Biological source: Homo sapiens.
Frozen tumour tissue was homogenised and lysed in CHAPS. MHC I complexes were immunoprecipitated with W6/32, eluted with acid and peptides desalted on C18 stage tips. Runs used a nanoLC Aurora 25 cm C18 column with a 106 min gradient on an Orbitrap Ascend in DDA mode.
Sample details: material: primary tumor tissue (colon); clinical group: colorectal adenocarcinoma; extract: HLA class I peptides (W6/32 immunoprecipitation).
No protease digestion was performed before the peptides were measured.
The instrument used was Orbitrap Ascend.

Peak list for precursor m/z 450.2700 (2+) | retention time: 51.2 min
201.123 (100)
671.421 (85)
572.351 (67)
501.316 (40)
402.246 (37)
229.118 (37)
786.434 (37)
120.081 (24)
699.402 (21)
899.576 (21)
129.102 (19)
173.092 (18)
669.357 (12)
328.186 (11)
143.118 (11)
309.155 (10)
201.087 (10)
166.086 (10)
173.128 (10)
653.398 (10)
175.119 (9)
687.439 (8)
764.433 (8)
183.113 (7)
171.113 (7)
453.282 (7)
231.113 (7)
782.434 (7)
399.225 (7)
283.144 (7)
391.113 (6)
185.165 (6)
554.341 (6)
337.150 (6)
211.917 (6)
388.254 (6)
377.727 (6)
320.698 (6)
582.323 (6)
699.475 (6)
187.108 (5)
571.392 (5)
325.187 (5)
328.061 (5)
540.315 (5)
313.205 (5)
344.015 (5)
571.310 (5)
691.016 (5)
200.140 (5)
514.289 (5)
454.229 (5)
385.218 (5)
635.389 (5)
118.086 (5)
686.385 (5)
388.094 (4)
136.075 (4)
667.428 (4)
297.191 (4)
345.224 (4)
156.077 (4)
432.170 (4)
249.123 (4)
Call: ISTPGVVAR (prob. 80%); alternatively LDGIRNIV (prob. 5%)
Matched peaks (best match): 175.119 -> y1+; 345.224 -> y3+; 501.316 -> y5+; 201.123 -> b2+; 399.225 -> b4+; 385.218 -> y8-NH3++; 183.113 -> b2-H2O+; 173.128 -> a2+